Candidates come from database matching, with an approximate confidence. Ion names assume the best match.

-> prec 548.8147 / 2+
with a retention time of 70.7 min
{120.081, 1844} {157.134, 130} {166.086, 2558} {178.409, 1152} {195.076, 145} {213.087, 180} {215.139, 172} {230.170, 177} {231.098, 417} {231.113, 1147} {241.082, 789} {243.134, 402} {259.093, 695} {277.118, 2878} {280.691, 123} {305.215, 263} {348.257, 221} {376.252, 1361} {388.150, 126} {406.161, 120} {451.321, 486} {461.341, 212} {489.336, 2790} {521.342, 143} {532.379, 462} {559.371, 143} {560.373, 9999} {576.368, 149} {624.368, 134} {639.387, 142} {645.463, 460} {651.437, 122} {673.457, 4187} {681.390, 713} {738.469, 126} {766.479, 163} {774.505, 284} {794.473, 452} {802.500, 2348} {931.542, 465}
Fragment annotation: [(166.086, "y_1 +F"), (376.252, "b_1 +[+304.2071]-A"), (489.336, "b_2 +L"), (560.373, "b_3 +A"), (673.457, "b_4 +I"), (802.500, "b_5 +E"), (931.542, "b_6 +E"), (277.118, "y_2-H2O"), (406.161, "y_3-H2O"), (348.257, "a_1"), (461.341, "a_2"), (532.379, "a_3"), (645.463, "a_4"), (774.505, "a_5"), (215.139, "internal IE-CO"), (231.098, "internal EE-CO"), (241.082, "internal EE-H2O"), (243.134, "internal IE"), (259.093, "internal EE"), (120.081, "F immonium"), (305.215, "intact tag")]
Best candidate: [+304.2071]-ALAIEEF
Reliability: 99%
Close rivals: nothing close
Mods: a TMTpro tag on the N-terminus
Chemical formula: C45[13C]7H82N8[15N]2O15
Calculated monoisotopic mass: 1095.6137 Da
Precursor error: +1.1 ppm
Share of listed intensity explained: 85%
Backbone bonds with an ion: 6 of 6
Source protein: Palmitoyl-protein thioesterase ABHD10, mitochondrial (ABHD10, Q9NUJ1)
Position in protein: 93-99
Observed mass: 1095.615 Da
Termini: one end was not made by the enzyme

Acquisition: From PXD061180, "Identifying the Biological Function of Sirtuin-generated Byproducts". Sample source (organism): Homo sapiens. Recorded for this sample: strain: HCT116; material: cell lysate; extract: soluble fraction after 48-58 °C heat gradient; multiplexed treatments: water control, O-acetyl-ADP-ribose, ADP-ribose, nicotinamide, NAD, AMP (1 mM each). Protein digestion was performed with trypsin. Spectra were recorded on Orbitrap Fusion Lumos using HCD fragmentation.